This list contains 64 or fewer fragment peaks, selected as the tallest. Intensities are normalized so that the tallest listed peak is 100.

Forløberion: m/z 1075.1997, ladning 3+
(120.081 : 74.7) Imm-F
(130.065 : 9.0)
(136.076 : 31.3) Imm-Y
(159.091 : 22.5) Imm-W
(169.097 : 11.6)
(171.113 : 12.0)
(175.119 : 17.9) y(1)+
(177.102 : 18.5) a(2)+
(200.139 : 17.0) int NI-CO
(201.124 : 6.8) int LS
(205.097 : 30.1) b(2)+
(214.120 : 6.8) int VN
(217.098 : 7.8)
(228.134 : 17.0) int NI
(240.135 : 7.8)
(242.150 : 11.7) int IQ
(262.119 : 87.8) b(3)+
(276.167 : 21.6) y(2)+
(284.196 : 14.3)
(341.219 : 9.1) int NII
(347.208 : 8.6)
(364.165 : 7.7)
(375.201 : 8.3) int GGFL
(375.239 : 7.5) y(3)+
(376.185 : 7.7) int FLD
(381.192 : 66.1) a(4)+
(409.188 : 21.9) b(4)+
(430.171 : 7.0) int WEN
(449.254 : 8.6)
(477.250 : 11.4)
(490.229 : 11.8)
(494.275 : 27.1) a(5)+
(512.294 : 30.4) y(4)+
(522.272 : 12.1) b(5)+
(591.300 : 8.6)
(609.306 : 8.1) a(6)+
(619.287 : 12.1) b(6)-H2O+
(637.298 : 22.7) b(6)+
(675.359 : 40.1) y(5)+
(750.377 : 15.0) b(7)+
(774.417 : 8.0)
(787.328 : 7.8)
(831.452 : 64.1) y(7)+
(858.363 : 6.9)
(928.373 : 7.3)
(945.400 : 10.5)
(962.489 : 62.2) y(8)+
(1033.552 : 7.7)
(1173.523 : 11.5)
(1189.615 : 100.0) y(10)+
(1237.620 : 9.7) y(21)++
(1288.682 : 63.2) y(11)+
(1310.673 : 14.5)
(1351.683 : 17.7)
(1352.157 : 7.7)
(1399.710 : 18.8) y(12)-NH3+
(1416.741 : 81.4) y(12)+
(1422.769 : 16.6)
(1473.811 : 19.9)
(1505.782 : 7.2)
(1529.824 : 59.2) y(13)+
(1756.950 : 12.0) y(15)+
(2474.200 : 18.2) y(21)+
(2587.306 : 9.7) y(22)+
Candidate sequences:
#1 FGGFLDLSADEWENIIQVNLMGVYHVTR: 99%
Modifications: none; Calculated mass: 3222.5808 Da; Backbone bonds with an ion: 18 of 27; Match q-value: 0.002; Order not fixed by the main ion series: F1-G2, S8-E13, N14-I15, N19-L20, G22-V23

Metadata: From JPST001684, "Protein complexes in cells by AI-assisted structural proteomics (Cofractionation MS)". Organism of origin: Bacillus subtilis subsp. subtilis str. 168. Experimental condition: strain: 168. The peptides result from digestion with trypsin. The measurements were made on Q Exactive.